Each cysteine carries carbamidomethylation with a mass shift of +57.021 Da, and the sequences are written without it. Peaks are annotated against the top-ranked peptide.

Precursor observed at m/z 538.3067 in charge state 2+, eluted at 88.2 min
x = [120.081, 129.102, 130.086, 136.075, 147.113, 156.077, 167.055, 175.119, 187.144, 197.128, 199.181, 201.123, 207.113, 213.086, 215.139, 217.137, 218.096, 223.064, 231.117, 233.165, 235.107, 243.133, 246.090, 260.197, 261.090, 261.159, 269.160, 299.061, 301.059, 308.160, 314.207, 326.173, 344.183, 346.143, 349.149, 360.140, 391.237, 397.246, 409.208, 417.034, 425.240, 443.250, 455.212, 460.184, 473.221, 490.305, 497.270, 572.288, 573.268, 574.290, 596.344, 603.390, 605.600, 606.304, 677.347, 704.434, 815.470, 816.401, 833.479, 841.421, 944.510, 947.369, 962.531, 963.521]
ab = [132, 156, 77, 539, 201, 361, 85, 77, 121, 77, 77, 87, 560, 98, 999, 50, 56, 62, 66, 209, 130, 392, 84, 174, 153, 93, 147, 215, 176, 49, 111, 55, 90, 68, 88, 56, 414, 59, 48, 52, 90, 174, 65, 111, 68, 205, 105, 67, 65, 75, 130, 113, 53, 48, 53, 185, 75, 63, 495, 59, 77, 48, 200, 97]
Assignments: 147.113 is y1; 260.197 is y2; 391.237 is y3; 490.305 is y4; 603.390 is y5; 704.434 is y6; 833.479 is y7; 962.531 is y8; 243.133 is b2; 473.221 is b4; 129.102 is y1-H2O; 130.086 is y1-NH3; 815.470 is y7-H2O; 944.510 is y8-H2O; 455.212 is b4-H2O; 215.139 is a2; 344.183 is a3; 231.117 is int. VM; 314.207 is int. TLV; 360.140 is int. EET; 443.250 is int. ETLV
Proposed peptides: {"LEETLVMLK": "confident, 99%"}
Formula: C48H86N10O15S | Calculated monoisotopic mass: 1074.5995 Da | Precursor error: -0.6 ppm | Share of listed intensity explained: 46% | Cleavages seen: 8 of 8 | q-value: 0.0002 | Residues the ladder does not order: none

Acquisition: The material is from Homo sapiens. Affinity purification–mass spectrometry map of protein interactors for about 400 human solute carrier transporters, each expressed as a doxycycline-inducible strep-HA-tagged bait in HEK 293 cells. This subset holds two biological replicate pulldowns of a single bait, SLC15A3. Recorded for this sample: strain: HEK 293 Jump In T-REx; material: cells; genotype: overexpression of strep-HA-tagged SLC15A3; treatment: doxycycline induction; dose: 1 µg/mL doxycycline; time: 24 h induction; medium: high-glucose DMEM with 10% FBS; extract: StrepTactin affinity purification. Proteins were subjected to digestion with trypsin. For these measurements the instrument was Q Exactive and fragmentation was done by HCD.